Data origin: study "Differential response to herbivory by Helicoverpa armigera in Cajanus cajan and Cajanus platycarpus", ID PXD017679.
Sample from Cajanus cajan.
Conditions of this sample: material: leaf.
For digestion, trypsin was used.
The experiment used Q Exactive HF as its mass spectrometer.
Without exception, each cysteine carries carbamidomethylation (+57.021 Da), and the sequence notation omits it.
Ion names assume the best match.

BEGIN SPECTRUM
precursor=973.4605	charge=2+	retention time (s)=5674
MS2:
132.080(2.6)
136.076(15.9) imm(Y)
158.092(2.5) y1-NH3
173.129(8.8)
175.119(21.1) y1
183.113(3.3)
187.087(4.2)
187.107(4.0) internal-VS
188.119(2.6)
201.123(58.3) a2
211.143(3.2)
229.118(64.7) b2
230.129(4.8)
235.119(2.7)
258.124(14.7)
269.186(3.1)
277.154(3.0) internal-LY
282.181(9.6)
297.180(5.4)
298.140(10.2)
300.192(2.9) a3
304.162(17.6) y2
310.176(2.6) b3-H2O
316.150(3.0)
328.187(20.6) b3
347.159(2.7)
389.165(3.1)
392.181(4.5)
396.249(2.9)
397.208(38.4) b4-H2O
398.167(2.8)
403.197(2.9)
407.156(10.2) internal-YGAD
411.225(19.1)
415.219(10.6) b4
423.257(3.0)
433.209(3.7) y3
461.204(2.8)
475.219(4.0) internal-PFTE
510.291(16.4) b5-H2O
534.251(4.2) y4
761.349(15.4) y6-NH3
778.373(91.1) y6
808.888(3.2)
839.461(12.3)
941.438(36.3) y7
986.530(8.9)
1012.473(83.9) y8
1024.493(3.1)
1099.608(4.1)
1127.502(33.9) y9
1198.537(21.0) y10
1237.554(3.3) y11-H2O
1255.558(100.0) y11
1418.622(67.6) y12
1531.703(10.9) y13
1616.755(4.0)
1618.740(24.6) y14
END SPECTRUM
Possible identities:
1) DLVSLYGADAYPFTEER: 99%
Elemental formula: C88H128N20O30
Calculated mass: 1944.9105 Da
Precursor mass error: -2.1 ppm
Intensity explained: 83%
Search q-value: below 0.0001
Protein match: protein-disulfide reductase (KK1_001121, A0A151SJE2)
Location: 461-477
Species: Cajanus cajan
Neutral mass: 1944.906 Da
Stretches of unproven order: D1-L2, P12-F13